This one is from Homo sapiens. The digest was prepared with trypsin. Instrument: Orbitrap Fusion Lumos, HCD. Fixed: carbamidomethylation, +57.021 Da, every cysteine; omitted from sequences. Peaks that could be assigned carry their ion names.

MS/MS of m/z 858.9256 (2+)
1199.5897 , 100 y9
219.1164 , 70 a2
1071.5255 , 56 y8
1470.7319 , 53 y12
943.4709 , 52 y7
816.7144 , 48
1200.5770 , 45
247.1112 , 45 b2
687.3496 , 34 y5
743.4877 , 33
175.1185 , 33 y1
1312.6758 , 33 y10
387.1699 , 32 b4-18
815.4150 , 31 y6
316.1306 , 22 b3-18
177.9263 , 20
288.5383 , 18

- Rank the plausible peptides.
  M[+15.9949]VSALQQQQQQQQR, very strong, 99%

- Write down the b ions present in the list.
  b2.